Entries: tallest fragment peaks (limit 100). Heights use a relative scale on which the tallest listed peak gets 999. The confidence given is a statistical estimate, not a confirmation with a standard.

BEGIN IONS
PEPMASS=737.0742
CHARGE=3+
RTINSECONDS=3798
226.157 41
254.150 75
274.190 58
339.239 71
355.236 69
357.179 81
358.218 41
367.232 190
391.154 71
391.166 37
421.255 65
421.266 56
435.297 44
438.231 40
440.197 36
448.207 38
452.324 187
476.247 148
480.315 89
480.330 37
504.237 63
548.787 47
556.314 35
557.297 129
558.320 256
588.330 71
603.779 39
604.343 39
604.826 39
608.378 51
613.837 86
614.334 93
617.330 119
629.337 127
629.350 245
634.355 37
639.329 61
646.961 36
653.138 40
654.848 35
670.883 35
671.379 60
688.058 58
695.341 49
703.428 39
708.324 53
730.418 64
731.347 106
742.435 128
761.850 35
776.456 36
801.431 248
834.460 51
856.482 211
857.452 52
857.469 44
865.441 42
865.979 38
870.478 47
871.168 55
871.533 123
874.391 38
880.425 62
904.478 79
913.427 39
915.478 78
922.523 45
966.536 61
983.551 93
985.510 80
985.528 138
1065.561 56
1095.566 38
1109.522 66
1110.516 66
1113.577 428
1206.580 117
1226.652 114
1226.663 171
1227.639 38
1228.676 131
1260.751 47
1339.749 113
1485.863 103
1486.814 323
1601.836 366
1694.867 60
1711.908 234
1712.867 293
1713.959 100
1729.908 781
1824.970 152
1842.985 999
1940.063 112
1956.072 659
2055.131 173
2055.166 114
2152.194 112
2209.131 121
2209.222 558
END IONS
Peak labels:
y15 1842.985
y14 1729.908
y16 1956.072
precursor 2209.222
y9 1113.577
y13 1601.836
y12 1486.814
y14-NH3 1712.867
y4 558.320
y13 2+ 801.431
y5 629.350
y14-H2O 1711.908
y7 856.482
b4 367.232
a5 452.324
y17 2055.131
y10 1226.663
y15-H2O 1824.970
y8 985.528
y9 2+ 557.297
y6 742.435
y11 1339.749
y18 2152.194
b9 983.551
y10 2+ 13C 614.334
b5 480.315
y10 2+ 613.837
internal-LQD 357.179
b3 254.150
a4 339.239
internal-LLQ 355.236
y3 421.255
b9-NH3 966.536
y2 274.190
b6 608.378
y9-NH3 2+ 548.787
b8 870.478
y14 2+ 865.441
a3 226.157
y10-H2O 2+ 604.826
y9-H2O 1095.566
Best candidate: GPVLLQDFILQENLAHFVR
Estimated probability: 0.99
PTMs: none
Formula: C103H161N27O27
Calculated mass: 2208.2055 Da
Precursor mass error: -2.1 ppm
Explained intensity: 68%
Cleavages seen: 17 of 18

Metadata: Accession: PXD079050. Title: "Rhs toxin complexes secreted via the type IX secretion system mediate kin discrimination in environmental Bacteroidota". Species: Chryseobacterium nematophagum. Recorded for this sample: material: culture supernatant (secreted proteins); genotype: wild type; time: overnight culture; extract: TCA precipitation. The sample was digested using trypsin. The experiment used timsTOF HT as its mass spectrometer.